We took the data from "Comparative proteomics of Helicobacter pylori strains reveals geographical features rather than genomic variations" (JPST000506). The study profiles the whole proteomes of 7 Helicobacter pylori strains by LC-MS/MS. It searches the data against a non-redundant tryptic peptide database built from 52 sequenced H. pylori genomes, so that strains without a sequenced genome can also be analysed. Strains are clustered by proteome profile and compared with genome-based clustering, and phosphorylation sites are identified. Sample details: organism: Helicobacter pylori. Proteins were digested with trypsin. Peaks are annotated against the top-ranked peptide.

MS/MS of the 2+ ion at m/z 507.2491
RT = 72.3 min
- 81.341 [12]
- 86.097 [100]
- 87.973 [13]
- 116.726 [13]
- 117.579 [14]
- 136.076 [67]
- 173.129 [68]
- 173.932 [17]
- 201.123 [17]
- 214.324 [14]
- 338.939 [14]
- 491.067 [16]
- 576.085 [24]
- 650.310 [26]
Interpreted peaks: 86.097 = L/I immonium, 136.076 = Y immonium, 173.129 = a2, 201.123 = b2, 650.310 = y6
Top hit: LSYSSNSQK (fairly confident)
PTMs: none
Theoretical neutral mass: 1012.4825 Da
Share of listed intensity explained: 67%
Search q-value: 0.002